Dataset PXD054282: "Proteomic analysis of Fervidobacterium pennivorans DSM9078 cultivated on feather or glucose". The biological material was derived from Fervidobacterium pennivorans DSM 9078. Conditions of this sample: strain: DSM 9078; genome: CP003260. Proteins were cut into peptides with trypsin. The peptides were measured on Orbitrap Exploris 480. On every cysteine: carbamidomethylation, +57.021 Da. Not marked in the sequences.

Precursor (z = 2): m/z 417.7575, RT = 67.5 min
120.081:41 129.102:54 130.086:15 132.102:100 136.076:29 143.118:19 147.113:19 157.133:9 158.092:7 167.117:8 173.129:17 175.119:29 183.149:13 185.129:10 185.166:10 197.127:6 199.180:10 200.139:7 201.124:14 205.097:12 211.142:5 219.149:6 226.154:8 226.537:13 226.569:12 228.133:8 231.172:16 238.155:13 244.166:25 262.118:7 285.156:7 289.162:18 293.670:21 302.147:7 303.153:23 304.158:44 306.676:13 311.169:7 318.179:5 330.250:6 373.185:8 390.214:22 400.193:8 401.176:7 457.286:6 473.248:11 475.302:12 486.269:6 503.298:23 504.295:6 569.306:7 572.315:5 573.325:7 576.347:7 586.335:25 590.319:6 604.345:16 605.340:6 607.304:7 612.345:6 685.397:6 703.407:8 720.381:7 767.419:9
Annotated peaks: 132.102 (y1), 231.172 (y2), 390.214 (b3), 503.298 (b4), 604.345 (b5), 703.407 (b6), 373.185 (b3-NH3), 486.269 (b4-NH3), 586.335 (b5-H2O), 293.670 (b5-H2O++), 685.397 (b6-H2O), 475.302 (a4), 576.347 (a5), 120.081 (imm F)
Putative peptide: KFNITVL
Match probability: 90%
Next best: none
Mods: none | Mass error: -0.8 ppm | Measured neutral mass: 833.500 Da | Specificity: one end was not made by the enzyme | Order not shown by the fragments: K1-N3